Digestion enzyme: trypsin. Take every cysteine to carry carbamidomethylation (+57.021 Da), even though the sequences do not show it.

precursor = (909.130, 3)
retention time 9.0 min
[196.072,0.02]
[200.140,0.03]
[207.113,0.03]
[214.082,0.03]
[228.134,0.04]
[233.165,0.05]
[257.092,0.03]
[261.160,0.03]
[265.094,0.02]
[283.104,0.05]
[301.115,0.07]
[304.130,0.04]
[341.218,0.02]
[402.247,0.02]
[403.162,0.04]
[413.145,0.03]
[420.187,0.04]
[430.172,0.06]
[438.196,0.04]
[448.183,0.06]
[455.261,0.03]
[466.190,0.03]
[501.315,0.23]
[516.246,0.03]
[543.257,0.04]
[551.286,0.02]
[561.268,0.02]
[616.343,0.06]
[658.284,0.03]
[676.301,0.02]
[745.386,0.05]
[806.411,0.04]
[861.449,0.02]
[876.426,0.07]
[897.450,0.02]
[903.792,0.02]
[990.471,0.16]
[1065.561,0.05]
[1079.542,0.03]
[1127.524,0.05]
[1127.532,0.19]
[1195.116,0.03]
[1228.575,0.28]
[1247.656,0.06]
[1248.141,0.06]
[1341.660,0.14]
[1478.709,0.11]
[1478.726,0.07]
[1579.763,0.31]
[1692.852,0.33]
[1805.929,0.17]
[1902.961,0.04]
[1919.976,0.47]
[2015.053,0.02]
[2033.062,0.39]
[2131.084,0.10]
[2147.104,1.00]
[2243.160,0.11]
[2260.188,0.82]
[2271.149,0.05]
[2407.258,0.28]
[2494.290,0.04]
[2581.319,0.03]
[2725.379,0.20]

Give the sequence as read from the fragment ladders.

Neutral mass 2724.368 Da (precursor m/z 909.130, 3+).

y series | from C-terminus | start H2O + H+ (19.018):
y 402.247: +383.229 = a gap (residues unknown)
y 501.315: +99.068 = V
y 616.343: +115.028 = D
y 745.386: +129.043 = E
y 876.426: +131.040 = M
y 990.471: +114.045 = N
y 1127.524: +137.053 = H
y 1228.575: +101.051 = T
y 1341.660: +113.085 = L/I
y 1478.709: +137.049 = H
y 1579.763: +101.054 = T
y 1692.852: +113.089 = L/I
y 1805.929: +113.077 = L/I
y 1919.976: +114.047 = N
y 2033.062: +113.086 = L/I
y 2147.104: +114.042 = N
y 2260.188: +113.084 = L/I
y 2407.258: +147.070 = F
y 2494.290: +87.032 = S
y 2581.319: +87.029 = S
Spacing between the final y ion and MH+: 144.06 = possibly G + S

From the N-terminus, the b series, with one proton (1.007) as its origin:
b 466.190: +465.183 = a gap (residues unknown)
b 806.411: +340.221 = a gap (residues unknown)
b 1247.656: +441.245 = a gap (residues unknown)

The steps fix <144.06>SSFLNLNLLTHLTHNMEDV<383.229>, where a mass stands for residues that they leave open. Any L could be I.

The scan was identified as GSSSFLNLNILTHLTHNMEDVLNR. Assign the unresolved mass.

144.06 Da is GS, whose residues add up to 144.053.
383.229 Da is LNR, whose residues add up to 383.228.
Peptide mass: 2724.365 Da (calculated).

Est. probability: 99%
Peak labels: 2147.104 is y18; 2260.188 is y19; 1919.976 is y16; 2033.062 is y17; 1692.852 is y14; 1579.763 is y13; 1228.575 is y10; 2407.258 is y20; 501.315 is y4; 2725.379 is parent; 1805.929 is y15; 990.471 is y8; 1341.660 is y11; 2243.160 is y19-NH3; 1478.709 is y12; 876.426 is y7; 301.115 is b4-H2O; 448.183 is b5-H2O; 616.343 is y5; 1247.656 is b12; 745.386 is y6; 1127.524 is y9; 233.165 is internal-FL-CO; 228.134 is internal-LN; 438.196 is a5; 2494.290 is y21; 806.411 is b8; 1902.961 is y16-NH3; 455.261 is internal-LNLN; 2581.319 is y22; 261.160 is internal-FL; 200.140 is internal-LN-CO; 466.190 is b5; 214.082 is b3-H2O; 1195.116 is y20-H2O++; 676.301 is b7-NH3; 402.247 is y3; 2015.053 is y17-H2O; 561.268 is b6-H2O; 341.218 is internal-LNL